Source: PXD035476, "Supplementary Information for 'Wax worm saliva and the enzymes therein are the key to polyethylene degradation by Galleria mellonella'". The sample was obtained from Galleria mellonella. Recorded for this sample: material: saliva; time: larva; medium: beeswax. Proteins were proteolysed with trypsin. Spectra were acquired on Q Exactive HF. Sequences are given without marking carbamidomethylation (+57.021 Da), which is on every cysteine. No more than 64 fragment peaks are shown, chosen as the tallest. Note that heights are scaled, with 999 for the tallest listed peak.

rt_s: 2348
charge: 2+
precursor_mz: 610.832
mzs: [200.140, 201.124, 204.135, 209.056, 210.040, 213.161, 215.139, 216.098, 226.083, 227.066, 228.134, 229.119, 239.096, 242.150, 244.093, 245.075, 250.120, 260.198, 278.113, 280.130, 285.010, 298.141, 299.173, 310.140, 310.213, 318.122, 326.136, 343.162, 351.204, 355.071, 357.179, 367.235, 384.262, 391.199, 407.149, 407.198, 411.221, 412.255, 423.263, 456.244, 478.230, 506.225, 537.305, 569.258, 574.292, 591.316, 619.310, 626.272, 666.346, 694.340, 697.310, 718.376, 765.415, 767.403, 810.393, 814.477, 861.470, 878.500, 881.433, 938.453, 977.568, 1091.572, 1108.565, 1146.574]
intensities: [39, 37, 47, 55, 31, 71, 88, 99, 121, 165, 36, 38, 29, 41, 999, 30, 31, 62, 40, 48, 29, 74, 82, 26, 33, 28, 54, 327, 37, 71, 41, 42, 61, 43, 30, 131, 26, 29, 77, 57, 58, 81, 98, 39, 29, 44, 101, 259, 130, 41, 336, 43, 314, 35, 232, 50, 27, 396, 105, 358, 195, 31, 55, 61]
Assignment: DQVIVENYIK [99%]
Share of listed intensity explained: 54%
Bonds covered: 7 of 9
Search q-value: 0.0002
Observed mass: 1219.649 Da
Order not fixed by the main ion series: D1-Q2, I9-K10
Explained peaks: 244.09 [b2] | 878.50 [y7] | 343.16 [b3] | 765.42 [y6] | 977.57 [y8] | 227.07 [b2-NH3] | 666.35 [y5] | 226.08 [b2-H2O] | 216.10 [a2] | 537.31 [y4] | 506.23 [VENY internal] | 423.26 [y3] | 213.16 [VI internal] | 260.20 [y2] | 456.24 [b4] | 326.14 [b3-NH3] | 391.20 [NYI internal] | 278.11 [NY internal] | 200.14 [QV-CO internal] | 229.12 [VE internal] | 201.12 [VE-CO internal] | 228.13 [QV internal] | 250.12 [NY-CO internal] | 861.47 [y7-NH3]